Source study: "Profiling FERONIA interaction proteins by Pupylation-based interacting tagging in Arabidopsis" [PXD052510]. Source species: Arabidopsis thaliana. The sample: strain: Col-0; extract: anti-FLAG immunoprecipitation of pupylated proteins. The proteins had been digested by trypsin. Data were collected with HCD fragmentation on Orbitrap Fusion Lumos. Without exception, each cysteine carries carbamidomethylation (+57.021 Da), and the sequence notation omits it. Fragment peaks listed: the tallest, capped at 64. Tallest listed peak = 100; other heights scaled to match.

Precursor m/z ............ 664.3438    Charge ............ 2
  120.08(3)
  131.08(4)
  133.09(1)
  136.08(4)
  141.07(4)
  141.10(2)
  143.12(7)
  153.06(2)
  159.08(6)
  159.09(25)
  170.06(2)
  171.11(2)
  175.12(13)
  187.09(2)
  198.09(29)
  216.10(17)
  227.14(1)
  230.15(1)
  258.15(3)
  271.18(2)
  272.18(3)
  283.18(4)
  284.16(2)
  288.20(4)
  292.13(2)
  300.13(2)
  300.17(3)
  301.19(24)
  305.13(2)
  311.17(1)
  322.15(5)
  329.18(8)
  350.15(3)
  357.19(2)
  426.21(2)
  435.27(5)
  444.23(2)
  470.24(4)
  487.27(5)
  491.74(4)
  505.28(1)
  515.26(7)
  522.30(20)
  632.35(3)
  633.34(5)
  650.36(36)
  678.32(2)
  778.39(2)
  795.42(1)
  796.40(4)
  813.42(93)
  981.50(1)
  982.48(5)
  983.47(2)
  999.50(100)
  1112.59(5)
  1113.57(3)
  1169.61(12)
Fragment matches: y1 at 175.12; y2 at 288.20; y3 at 435.27; y4 at 522.30; y5 at 650.36; y6 at 813.42; y7 at 999.50; y8 at 1112.59; y9 at 1169.61; b2 at 159.08; b3 at 216.10; b4 at 329.18; b5 at 515.26; b6 at 678.32; y2-NH3 at 271.18; y4-NH3 at 505.28; y5-H2O at 632.35; y5-NH3 at 633.34; y6-H2O at 795.42; y6-NH3 at 796.40; y7-H2O at 981.50; y7-NH3 at 982.48; y7-NH3++ at 491.74; b2-H2O at 141.07; b3-H2O at 198.09; b4-H2O at 311.17; a2 at 131.08; a4 at 301.19; a5 at 487.27; int GL-CO at 143.12; int GL at 171.11; int SGL at 258.15; int LW-CO at 272.18; int YQ at 292.13; int LW at 300.17; int WY-CO at 322.15; int WY at 350.15; int GLW at 357.19; Imm-F at 120.08; Imm-Y at 136.08; Imm-W at 159.09
Interpretation: ASGLWYQSFLR, very strong
Bonds covered: 9 of 10 | Neutral mass: 1326.673 Da | Order not fixed by the main ion series: A1-S2